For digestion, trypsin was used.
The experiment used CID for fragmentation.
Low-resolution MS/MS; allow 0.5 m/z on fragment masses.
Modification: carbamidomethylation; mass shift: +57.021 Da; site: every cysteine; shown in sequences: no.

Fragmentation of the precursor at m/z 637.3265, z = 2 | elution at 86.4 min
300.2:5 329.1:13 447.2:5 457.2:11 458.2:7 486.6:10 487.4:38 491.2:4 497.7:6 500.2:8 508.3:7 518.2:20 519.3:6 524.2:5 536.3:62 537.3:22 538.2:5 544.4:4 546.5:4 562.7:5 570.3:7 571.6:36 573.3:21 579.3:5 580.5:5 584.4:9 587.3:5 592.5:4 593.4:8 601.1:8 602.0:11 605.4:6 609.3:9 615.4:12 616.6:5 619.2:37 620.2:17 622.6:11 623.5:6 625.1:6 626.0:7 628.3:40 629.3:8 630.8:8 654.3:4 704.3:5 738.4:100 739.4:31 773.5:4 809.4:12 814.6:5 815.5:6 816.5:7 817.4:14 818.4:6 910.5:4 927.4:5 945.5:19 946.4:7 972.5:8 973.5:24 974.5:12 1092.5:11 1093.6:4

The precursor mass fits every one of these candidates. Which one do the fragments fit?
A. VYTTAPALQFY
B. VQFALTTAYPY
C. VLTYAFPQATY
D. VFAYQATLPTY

Option A. b and y ions that find a matching peak: 11 for A, 1 for B, 2 for C and 2 for D.

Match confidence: 99%
Marked peaks:
y2: 329.1
b4-18: 447.2
y3: 457.2
b5-18: 518.2
b5-18 iso1: 519.3
b5: 536.3
b5 iso1: 537.3
y4: 570.3
a6: 605.4
parent-18^2: 628.3
b7: 704.3
y6: 738.4
y6 iso1: 739.4
y7: 809.4
b8: 817.4
b8 iso1: 818.4
y8: 910.5
b9-18: 927.4
b9: 945.5
b9 iso1: 946.4
b10: 1092.5
b10 iso1: 1093.6